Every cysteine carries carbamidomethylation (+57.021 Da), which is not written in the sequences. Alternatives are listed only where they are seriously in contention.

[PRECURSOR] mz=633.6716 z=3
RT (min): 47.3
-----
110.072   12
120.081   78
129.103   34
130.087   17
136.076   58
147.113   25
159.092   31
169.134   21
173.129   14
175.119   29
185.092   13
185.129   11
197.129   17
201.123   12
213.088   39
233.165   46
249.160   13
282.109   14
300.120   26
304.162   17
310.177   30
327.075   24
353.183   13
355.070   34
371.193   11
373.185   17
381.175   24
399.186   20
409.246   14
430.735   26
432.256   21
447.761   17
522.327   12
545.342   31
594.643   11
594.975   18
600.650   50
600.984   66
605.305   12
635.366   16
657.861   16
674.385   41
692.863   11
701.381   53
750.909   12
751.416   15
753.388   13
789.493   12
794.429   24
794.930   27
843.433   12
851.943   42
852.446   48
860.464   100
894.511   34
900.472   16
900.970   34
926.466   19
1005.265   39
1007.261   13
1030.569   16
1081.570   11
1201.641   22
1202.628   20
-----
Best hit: VPDSVSLGNGIWELKRE, secure, 99%
PTMs: none; Molecular formula: C84H135N23O27; Theoretical neutral mass: 1897.9898 Da; Mass error: +1.7 ppm; Intensity explained: 54%; Taxon: Homo sapiens; Measured neutral mass: 1897.993 Da; Residues whose order the peaks leave open: G8-N9, R16-E17
Identified fragments: 304.162 y2, 432.256 y3, 545.342 y4, 674.385 y5, 860.464 y6, 430.735 y6 2+, 1030.569 y8, 1201.641 y10, 657.861 y11 2+, 701.381 y12 2+, 750.909 y13 2+, 794.429 y14 2+, 851.943 y15 2+, 900.472 y16 2+, 600.650 y16 3+, 197.129 b2, 399.186 b4, 926.466 b10, 843.433 y6-NH3, 692.863 y12-NH3 2+, 381.175 b4-H2O, 169.134 a2, 371.193 a4, 282.109 internal PDS-H2O, 300.120 internal PDS, 159.092 imm W, 600.984 y16 3+ isotope, 751.416 y13 2+ isotope, 794.930 y14 2+ isotope, 852.446 y15 2+ isotope, 900.970 y16 2+ isotope

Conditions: The sample was sourced from Homo sapiens. Fragmentation was done with HCD.